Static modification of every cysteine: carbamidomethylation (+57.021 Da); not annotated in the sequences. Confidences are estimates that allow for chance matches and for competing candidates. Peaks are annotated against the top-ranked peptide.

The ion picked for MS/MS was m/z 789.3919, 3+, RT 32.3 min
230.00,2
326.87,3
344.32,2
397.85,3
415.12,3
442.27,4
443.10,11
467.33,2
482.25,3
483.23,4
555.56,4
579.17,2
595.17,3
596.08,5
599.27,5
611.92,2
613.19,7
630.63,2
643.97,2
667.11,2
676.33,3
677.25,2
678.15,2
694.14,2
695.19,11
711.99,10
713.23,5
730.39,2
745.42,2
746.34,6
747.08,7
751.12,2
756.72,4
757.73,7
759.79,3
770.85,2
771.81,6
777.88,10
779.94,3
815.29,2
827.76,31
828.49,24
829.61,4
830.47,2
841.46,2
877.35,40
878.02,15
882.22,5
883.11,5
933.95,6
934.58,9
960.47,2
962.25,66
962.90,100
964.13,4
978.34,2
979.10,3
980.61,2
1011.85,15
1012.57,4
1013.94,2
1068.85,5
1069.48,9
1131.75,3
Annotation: 230.00 -> b2, 443.10 -> b4, 595.17 -> b6-H2O, 613.19 -> b6, 695.19 -> b7-NH3, 711.99 -> b7, 746.34 -> y14^2+, 827.76 -> y15^2+, 877.35 -> y16^2+, 933.95 -> y17^2+, 962.90 -> y18^2+, 1011.85 -> y19^2+, 1069.48 -> y20^2+
Candidate: NDNVGLVYCASNIVSANGSQKR
Estimated probability: 90%
PTMs: only the fixed ones; Chemical formula: C97H160N32O35S; Mass error: +4.0 ppm; Share of listed intensity explained: 48%; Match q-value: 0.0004; Protein match: Glycosyltransferase involved in cell wall biosynthesis (C8U37_10238, A0A2T5IQ25); Residues: 113-134; Stretches of unproven order: N1-D2, C9-R22

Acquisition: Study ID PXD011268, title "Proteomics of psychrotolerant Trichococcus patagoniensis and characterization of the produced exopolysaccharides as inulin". The specimen is from Trichococcus patagoniensis. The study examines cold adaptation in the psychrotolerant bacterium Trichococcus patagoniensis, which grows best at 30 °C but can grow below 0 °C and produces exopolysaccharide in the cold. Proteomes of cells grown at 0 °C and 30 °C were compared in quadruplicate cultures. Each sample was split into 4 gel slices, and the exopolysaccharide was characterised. Recorded for this sample: strain: DSM 18806T; material: cells; treatment: growth at 30 °C; extract: French press lysate, in-gel tryptic digest; fraction: gel slice c. The digestion used trypsin. Spectra from LTQ Orbitrap, fragmentation method CID. Fragment m/z values are accurate only to about 0.5.